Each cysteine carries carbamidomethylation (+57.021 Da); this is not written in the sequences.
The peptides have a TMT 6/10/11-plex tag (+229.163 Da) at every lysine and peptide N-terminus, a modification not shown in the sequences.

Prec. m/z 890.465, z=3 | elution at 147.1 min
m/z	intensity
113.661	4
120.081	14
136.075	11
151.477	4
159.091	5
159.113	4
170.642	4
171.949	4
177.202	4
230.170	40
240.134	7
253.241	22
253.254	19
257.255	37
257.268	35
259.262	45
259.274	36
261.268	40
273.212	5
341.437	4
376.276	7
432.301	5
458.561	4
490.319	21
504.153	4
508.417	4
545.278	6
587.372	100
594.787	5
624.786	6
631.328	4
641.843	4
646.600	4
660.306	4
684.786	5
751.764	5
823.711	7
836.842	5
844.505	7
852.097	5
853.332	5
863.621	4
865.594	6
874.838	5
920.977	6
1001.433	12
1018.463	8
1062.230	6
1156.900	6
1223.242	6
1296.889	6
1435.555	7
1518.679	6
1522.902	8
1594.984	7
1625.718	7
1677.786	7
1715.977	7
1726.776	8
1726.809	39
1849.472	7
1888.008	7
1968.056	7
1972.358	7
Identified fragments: {"imm F": 120.08, "imm Y": 136.08, "tag ion": 230.17, "a1": 273.21, "y1": 376.28, "y3": 490.32, "b3": 545.28, "y4": 587.37, "b9(2+)": 594.79, "b4": 660.31, "y7": 844.51, "b7-NH3": 1001.43, "b7": 1018.46, "b13": 1726.81}
Possible peptides: {"AEDDRSDVAYFLDVGTVPGGK": "90%"}
Modifications: only the fixed ones
Calculated mass: 2668.3750 Da
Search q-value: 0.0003
Observed mass: 2668.373 Da

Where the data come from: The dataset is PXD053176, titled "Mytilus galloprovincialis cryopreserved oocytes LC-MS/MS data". Sample from Mytilus galloprovincialis. The sample: material: oocytes; multiplexed conditions: seawater control, DMSO 1.5 M, ethylene glycol 1.5 M, each cryoprotectant with flash freezing or monitored slow freezing; fraction: 3. The digesting enzyme was trypsin. The instrument used was LTQ Orbitrap Elite.